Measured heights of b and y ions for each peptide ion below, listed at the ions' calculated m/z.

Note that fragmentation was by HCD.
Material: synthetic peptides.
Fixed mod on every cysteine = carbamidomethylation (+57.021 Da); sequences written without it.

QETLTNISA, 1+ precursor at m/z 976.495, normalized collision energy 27
258.108 74% (b2)
359.156 61% (b3)
472.240 40% (b4)
573.288 43% (b5)
687.331 68% (b6)
800.415 100% (b7)
887.447 50% (b8)

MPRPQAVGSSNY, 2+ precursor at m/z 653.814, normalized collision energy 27
182.081 22% (y1)
229.101 1% (b2)
296.124 31% (y2)
341.179 8% (b6++)
383.156 9% (y3)
385.202 20% (b3)
390.713 9% (b7++)
419.224 24% (b8++)
462.740 13% (b9++)
470.188 4% (y4)
482.254 1% (b4)
506.256 9% (b10++)
527.210 10% (y5)
539.767 1% (y10++)
563.277 14% (b11++)
588.294 4% (y11++)
610.313 17% (b5)
626.278 8% (y6)
681.350 41% (b6)
697.315 3% (y7)
780.419 100% (b7)
837.440 38% (b8)
922.427 8% (y9)
924.472 38% (b9)
1011.504 46% (b10)
1078.528 3% (y10)
1125.547 26% (b11)
1175.580 8% (y11)

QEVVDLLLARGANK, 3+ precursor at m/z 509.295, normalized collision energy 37
147.113 39% (y1)
258.108 8% (b2)
261.156 12% (y2)
421.764 11% (y8++)
478.306 28% (y9++)
535.819 36% (y10++)
616.353 46% (y6)
729.437 100% (y7)
842.521 35% (y8)
955.605 8% (y9)
1070.632 24% (y10)

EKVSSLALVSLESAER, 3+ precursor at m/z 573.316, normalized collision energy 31
175.119 16% (y1)
258.145 4% (b2)
304.162 5% (y2)
352.682 2% (y6++)
357.213 2% (b3)
358.203 3% (b7++)
375.199 10% (y3)
396.198 1% (y7++)
414.745 4% (b8++)
444.245 1% (b4)
445.733 1% (y8++)
462.231 49% (y4)
464.279 1% (b9++)
502.275 1% (y9++)
507.795 2% (b10++)
531.277 1% (b5)
537.793 1% (y10++)
591.273 76% (y5)
644.361 5% (b6)
681.367 2% (y13++)
704.357 32% (y6)
715.398 33% (b7)
730.901 1% (y14++)
791.389 100% (y7)
828.483 29% (b8)
890.458 23% (y8)
927.551 4% (b9)
1003.542 3% (y9)
1014.583 3% (b10)
1074.579 1% (y10)
1361.727 2% (y13)

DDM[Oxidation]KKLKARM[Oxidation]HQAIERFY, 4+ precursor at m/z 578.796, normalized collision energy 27
182.081 45% (y1)
231.061 9% (b2)
329.150 6% (y2)
364.192 13% (y5++)
378.097 7% (b3)
417.218 8% (b10+++)
438.236 17% (b7++)
462.904 15% (b11+++)
463.740 24% (y7++)
485.251 20% (y3)
505.590 98% (b12+++)
522.605 9% (y12+++)
529.269 100% (b13+++)
551.805 6% (b9++)
560.300 22% (y13+++)
566.964 26% (b14+++)
602.998 19% (y14+++)
614.293 59% (y4)
634.286 7% (b5)
645.696 24% (y15+++)
693.853 62% (b11++)
694.708 30% (y16+++)
719.356 26% (y11++)
727.377 78% (y5)
783.404 7% (y12++)
793.401 8% (b13++)
798.414 74% (y6)
926.473 7% (y7)